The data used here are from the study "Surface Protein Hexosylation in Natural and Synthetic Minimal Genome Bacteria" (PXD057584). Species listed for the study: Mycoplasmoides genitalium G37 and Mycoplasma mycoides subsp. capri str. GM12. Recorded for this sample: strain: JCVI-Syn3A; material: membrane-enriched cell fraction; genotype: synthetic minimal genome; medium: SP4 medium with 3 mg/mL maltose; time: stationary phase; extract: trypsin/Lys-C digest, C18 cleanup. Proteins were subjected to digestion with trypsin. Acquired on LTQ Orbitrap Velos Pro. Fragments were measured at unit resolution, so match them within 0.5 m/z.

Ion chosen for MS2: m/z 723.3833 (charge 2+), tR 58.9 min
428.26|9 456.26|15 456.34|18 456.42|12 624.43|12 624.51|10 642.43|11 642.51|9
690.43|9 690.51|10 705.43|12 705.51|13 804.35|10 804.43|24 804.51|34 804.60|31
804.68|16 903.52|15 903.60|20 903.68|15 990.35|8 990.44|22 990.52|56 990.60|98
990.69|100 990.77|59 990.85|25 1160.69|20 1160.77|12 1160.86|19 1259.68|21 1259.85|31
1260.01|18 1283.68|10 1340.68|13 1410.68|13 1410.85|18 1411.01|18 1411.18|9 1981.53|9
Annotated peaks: 428.26: a5 | 456.34: b5 | 624.43: b7-H2O | 642.43: b7 | 690.51: y7 | 804.51: y8 | 903.60: y9 | 990.69: y10 | 1160.69: y12 | 1259.85: y13
Match: ADVGISVNNASSLAK, 0.90
Elemental formula: C60H104N18O23; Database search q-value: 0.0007; Source protein: HAD ATPase, P-type, IC family protein (TS59_0997, A0AAE2EIK0)